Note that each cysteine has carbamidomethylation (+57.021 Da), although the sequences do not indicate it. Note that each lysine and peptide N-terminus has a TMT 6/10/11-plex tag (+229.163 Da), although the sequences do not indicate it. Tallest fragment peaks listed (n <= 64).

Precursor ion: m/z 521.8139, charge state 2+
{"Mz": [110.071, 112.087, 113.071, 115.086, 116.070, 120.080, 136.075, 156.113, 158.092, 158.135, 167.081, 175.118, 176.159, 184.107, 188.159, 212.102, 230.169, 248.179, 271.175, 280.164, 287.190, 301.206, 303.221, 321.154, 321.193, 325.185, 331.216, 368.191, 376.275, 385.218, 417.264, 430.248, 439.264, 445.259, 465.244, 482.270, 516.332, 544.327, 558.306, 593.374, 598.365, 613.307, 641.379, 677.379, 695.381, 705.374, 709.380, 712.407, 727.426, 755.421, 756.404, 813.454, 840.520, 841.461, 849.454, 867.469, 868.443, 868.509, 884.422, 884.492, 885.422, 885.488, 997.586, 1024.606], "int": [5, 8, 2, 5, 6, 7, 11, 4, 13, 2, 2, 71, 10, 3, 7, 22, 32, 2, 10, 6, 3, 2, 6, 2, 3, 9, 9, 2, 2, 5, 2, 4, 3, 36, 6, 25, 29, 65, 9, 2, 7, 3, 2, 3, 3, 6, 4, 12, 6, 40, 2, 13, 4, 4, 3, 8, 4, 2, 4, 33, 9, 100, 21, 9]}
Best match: TNVPNIR 98%
Theoretical neutral mass: 1041.6134 Da; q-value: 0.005; Protein: AMP deaminase (NEMVEDRAFT_v1g188407, A7SD62); Location: 558-564
Peak annotations: 175.118 is y1, 544.327 is b3, 755.421 is b5, 445.259 is b2, 230.169 is whole tag, 516.332 is a3, 482.270 is y4-NH3, 212.102 is int PN, 158.092 is y1-NH3, 712.407 is y6, 271.175 is y2-NH3, 325.185 is int PNI, 331.216 is b1, 112.087 is R-NH3 immonium, 598.365 is y5, 727.426 is a5, 303.221 is a1, 385.218 is y3-NH3, 695.381 is y6-NH3, 184.107 is int PN-CO, 417.264 is a2, 868.509 is b6, 641.379 is b4

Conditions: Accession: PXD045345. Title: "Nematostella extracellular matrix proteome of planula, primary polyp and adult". The sample was obtained from Nematostella vectensis. Experimental condition: material: decellularized mesoglea (extracellular matrix). For digestion, trypsin was used. Spectra from Q Exactive.